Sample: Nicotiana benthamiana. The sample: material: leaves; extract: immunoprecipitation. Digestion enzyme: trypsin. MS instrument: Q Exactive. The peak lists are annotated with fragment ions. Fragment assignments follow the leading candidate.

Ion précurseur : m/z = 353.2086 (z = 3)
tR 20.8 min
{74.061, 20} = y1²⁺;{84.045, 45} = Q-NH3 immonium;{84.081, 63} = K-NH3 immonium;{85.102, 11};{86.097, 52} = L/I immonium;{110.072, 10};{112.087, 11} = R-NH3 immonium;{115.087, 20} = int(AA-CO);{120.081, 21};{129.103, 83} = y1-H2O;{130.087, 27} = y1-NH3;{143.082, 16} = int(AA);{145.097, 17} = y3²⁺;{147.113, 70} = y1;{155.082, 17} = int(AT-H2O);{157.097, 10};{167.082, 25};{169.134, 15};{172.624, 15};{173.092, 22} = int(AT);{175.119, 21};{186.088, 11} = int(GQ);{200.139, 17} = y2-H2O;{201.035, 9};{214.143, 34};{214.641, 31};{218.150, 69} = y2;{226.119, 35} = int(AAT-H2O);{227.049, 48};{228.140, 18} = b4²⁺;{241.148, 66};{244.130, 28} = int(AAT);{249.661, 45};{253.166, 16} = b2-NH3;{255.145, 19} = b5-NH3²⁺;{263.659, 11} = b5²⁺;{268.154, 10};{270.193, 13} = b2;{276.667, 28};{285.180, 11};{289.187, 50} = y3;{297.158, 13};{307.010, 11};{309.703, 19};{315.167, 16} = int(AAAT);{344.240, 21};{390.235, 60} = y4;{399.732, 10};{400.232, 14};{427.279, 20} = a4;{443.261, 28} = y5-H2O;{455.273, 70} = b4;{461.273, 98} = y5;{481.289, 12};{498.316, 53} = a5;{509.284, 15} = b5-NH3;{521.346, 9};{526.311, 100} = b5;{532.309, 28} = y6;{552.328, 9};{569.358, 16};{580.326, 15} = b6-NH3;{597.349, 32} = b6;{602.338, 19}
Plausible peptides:
* LRGQAAATAAK - 99%
Chemical formula: C44H80N16O14; Matched intensity: 70%; Backbone bonds with an ion: 8 of 10; Observed mass: 1056.604 Da; Order not fixed by the main ion series: L1-R2, G3-Q4